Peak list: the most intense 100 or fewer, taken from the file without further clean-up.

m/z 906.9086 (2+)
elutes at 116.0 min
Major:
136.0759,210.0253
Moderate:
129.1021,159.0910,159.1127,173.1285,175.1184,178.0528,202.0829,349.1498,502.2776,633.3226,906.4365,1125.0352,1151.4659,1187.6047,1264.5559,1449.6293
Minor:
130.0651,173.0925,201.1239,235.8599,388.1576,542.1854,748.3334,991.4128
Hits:
1. SIYGQLC(+57.02)QDDMPMVR (0.99)
Formula: C75H121N21O25S3
Calculated mass: 1811.8005 Da
Error: +1.2 ppm
Share of listed intensity explained: 44%
Cleavages seen: 7 of 14
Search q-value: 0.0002
Neutral mass: 1811.803 Da
Stretches of unproven order: S1-I2, G4-Q5, C7-D10, P12-V14
Peak annotations: 175.1184 y1, 502.2776 y4, 633.3226 y5, 1151.4659 y9, 1264.5559 y10, 1449.6293 y12, 201.1239 b2, 173.1285 a2, 349.1498 internal YGQ, 136.0759 Y immonium

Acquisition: Taxon: Arabidopsis thaliana. Enzyme used for proteolysis: trypsin. The data come from Q Exactive.